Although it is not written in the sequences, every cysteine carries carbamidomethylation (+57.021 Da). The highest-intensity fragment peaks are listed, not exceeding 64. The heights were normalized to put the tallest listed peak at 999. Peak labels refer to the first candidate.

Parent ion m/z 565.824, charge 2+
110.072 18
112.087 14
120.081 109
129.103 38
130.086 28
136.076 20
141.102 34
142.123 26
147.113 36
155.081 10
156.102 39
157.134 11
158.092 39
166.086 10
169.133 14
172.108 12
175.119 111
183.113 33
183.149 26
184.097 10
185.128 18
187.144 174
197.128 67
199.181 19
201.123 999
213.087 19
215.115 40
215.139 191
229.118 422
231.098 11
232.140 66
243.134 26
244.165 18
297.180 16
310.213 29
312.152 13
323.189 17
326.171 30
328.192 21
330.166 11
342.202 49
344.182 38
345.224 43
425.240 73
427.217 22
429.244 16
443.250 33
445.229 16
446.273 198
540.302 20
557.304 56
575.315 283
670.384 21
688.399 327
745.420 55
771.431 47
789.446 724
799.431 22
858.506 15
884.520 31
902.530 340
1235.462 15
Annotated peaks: 175.119 is y(1), 232.140 is y(2), 345.224 is y(3), 446.273 is y(4), 575.315 is y(5), 688.399 is y(6), 789.446 is y(7), 902.530 is y(8), 229.118 is b(2), 342.202 is b(3), 443.250 is b(4), 158.092 is y(1)-NH3, 215.115 is y(2)-NH3, 429.244 is y(4)-NH3, 670.384 is y(6)-H2O, 771.431 is y(7)-H2O, 884.520 is y(8)-H2O, 425.240 is b(4)-H2O, 201.123 is a(2), 187.144 is internal-IT-CO, 197.128 is internal-IT-H2O, 213.087 is internal-ET-H2O, 215.139 is internal-IT, 231.098 is internal-ET, 243.134 is internal-LE, 326.171 is internal-TLE-H2O, 344.182 is internal-TLE, 445.229 is internal-TLET, 112.087 is Imm-R-NH3
Likeliest peptide: DIITLETLGR - very high
Modifications: none; Molecular formula: C49H87N13O17; Intensity explained: 84%; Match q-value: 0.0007; Observed mass: 1129.633 Da; Residues the ladder does not order: D1-I2

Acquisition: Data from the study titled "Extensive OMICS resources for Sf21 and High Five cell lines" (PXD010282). The study's record names Spodoptera frugiperda and Trichoplusia ni. Sample conditions: strain: Sf21; material: cells; extract: tryptic peptides, high pH reversed-phase prefractionated; method: MaxQuant Andromeda peak list, HCD FTMS. Enzyme: trypsin. Where isotope peaks gave a fragment's charge, it was converted to its singly charged m/z.